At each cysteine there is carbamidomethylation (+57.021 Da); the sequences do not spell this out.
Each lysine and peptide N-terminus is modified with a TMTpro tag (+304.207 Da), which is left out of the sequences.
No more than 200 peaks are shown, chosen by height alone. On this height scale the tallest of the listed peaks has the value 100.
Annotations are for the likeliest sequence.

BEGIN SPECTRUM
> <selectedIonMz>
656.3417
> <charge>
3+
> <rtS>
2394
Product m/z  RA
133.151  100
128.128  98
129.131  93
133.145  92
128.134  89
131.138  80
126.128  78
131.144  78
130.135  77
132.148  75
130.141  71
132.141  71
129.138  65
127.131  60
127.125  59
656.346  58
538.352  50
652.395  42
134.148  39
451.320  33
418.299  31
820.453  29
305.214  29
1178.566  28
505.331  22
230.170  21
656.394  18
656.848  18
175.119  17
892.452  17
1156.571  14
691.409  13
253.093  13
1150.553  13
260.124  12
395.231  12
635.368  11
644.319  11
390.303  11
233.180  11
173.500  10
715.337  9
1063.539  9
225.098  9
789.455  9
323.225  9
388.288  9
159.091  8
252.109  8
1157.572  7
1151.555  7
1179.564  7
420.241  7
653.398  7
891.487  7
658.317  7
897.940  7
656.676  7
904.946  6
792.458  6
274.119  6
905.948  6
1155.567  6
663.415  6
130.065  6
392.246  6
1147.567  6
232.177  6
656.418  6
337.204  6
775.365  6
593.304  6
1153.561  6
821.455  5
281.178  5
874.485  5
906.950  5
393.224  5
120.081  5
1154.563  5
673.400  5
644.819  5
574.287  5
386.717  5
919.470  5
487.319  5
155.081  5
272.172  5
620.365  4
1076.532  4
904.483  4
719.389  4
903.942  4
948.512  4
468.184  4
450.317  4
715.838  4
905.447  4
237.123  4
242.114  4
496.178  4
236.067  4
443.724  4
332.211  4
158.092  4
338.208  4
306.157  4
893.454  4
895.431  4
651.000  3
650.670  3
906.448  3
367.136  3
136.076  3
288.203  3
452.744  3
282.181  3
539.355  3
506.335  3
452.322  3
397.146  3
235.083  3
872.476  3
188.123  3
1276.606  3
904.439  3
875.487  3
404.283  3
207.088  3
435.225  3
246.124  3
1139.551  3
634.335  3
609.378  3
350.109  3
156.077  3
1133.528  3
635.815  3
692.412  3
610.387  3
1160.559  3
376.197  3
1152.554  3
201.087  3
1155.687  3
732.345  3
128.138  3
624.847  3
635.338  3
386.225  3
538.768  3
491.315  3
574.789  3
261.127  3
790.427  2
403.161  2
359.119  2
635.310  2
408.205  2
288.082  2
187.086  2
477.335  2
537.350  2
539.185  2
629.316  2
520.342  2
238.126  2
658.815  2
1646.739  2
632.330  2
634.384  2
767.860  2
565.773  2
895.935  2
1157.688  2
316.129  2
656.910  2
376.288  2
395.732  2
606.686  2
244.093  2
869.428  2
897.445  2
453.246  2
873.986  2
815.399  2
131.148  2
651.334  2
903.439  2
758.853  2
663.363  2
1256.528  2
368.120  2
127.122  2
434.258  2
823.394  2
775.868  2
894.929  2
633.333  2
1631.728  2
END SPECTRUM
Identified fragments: 451.32 (y1 +K), 538.35 (y2 +S), 652.40 (y3 +N), 789.46 (y4 +H), 395.23 (y4++), 904.48 (y5 +D), 452.74 (y5++), 1076.53 (y7 +GD), 538.77 (y7++), 1147.57 (y8 +A), 574.29 (y8++), 1276.61 (y9 +E), 775.37 (y11++ +SW), 418.30 (b1 +L), 505.33 (b2 +S), 691.41 (b3 +W), 820.45 (b4 +E), 891.49 (b5 +A), 948.51 (b6 +G), 1063.54 (b7 +D), 1178.57 (b8 +D), 658.32 (b9++ +H), 715.34 (b10++ +N), 758.85 (b11++ +S), 520.34 (y2-H2O), 634.38 (y3-H2O), 635.37 (y3-NH3), 386.23 (y4-H2O++), 386.72 (y4-NH3++), 565.77 (y8-NH3++), 487.32 (b2-H2O), 673.40 (b3-H2O), 1160.56 (b8-H2O), 390.30 (a1), 477.34 (a2), 663.42 (a3), 792.46 (a4), 650.67 (prec-NH3+++), 656.35 (prec+++), 201.09 (EA internal), 225.10 (DH-CO internal), 244.09 (AGD internal), 246.12 (SW-CO internal), 252.11 (HN internal), 253.09 (DH internal), 274.12 (SW internal), 288.08 (GDD internal), 316.13 (WE internal), 359.12 (AGDD internal), 367.14 (DHN internal), 368.12 (DDH internal), 403.16 (SWE internal), 159.09 (imm(W)), 305.21 (tag ion), 126.13 (reporter ion), 127.12 (reporter ion), 127.13 (reporter ion), 127.13 (reporter ion), 128.13 (reporter ion), 128.13 (reporter ion), 128.14 (reporter ion), 129.13 (reporter ion), 129.14 (reporter ion), 130.14 (reporter ion), 130.14 (reporter ion), 131.14 (reporter ion), 131.14 (reporter ion), 131.15 (reporter ion), 132.14 (reporter ion), 132.15 (reporter ion), 133.15 (reporter ion), 133.15 (reporter ion), 134.15 (reporter ion), 395.73 (y4++ 13C), 452.32 (y1 13C), 453.25 (y5++ 13C), 506.34 (b2 13C), 539.36 (y2 13C), 574.79 (y8++ 13C), 651.00 (prec-NH3+++ 13C), 651.33 (prec-NH3+++ 13C2), 653.40 (y3 13C), 656.68 (prec+++ 13C), 658.82 (b9++ 13C), 692.41 (b3 13C), 715.84 (b10++ 13C), 775.87 (y11++ 13C), 821.46 (b4 13C), 1179.56 (b8 13C)
First choice: LSWEAGDDHNSK
Estimated confidence: very strong, 99%
Elemental formula: C73[13C]14H133N19[15N]4O28
Monoisotopic mass: 1966.0041 Da
Precursor error: -0.4 ppm
Intensity explained: 78%
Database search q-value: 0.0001
Measured neutral mass: 1966.003 Da
Stretches of unproven order: none

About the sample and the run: The sample was taken from Rattus norvegicus. Sample details: material: whole brain. Digestion enzyme: trypsin. Fragmentation was carried out by HCD, with Orbitrap Fusion as the instrument.